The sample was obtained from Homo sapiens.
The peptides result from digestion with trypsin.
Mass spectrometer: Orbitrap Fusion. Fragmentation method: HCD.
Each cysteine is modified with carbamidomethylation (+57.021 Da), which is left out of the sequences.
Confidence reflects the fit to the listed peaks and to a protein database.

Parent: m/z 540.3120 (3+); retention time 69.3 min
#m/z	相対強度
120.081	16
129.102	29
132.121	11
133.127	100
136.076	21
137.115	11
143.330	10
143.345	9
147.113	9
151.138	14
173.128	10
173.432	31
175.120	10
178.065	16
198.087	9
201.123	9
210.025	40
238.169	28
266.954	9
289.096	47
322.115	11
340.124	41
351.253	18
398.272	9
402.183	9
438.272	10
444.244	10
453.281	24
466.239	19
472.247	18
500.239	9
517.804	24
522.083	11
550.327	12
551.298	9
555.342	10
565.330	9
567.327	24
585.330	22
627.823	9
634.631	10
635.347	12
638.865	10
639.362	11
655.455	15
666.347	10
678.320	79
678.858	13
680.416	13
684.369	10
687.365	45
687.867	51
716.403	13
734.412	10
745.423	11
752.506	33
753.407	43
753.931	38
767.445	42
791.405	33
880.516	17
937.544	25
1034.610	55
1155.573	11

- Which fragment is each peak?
  133.127 (y1-H2O), 151.138 (y1), 238.169 (y2), 322.115 (int. SDH-H2O), 340.124 (int. SDH), 351.253 (y3), 472.247 (int. K[+4.0251]SDH), 517.804 (y10^2), 567.327 (y5), 585.330 (b5), 678.858 (y13-NH3^2), 680.416 (y6), 687.365 (y13^2), 687.867 (y13^2 iso1), 767.445 (y7), 880.516 (y8), 937.544 (y9), 1034.610 (y10)

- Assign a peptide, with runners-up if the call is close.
  IK[+4.0251]SDHPGISITDLSK[+4.0251]
Certainty: confident, 99%

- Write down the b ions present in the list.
  b5.